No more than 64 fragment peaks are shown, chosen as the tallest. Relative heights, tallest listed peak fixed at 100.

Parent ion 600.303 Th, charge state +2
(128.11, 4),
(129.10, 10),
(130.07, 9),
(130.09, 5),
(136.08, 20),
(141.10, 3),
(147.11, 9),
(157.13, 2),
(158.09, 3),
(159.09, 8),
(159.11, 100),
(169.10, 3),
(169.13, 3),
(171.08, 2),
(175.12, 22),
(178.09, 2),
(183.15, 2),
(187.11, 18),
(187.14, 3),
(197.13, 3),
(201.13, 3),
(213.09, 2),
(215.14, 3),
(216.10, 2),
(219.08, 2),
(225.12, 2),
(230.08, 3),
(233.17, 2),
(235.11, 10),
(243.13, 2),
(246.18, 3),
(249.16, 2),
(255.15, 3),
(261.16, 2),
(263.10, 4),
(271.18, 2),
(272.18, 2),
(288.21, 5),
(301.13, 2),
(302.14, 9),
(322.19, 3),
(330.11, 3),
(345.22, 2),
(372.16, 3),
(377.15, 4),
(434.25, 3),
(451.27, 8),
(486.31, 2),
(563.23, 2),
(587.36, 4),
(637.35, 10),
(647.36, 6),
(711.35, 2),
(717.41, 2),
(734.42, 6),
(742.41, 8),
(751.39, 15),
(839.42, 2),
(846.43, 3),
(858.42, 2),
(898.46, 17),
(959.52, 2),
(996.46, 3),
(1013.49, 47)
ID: SVDFNWYIR (strong)
Mods: none | Chemical formula: C57H78N14O15 | Stretches of unproven order: S1-V2
Labelled peaks: y_1 (175.12); y_2 (288.21); y_3 (451.27); y_4 (637.35); y_5 (751.39); y_6 (898.46); y_7 (1013.49); b_2 (187.11); b_3 (302.14); y_1-17 (158.09); y_2-17 (271.18); y_3-17 (434.25); y_7-17 (996.46); b_2-18 (169.10); a_2 (159.11); internal DF-28 (235.11); internal DF (263.10); internal NW (301.13); internal DFN (377.15); internal DFNW (563.23); Y immonium (136.08); W immonium (159.09)

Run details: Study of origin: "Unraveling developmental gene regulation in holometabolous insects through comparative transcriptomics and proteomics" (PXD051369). The analysed material came from Bombyx mori. Conditions of this sample: material: whole animal; time: egg, freshly laid (white); stage: egg. Digestion was done with trypsin. Instrument: Orbitrap Exploris 480 (fragmentation by HCD).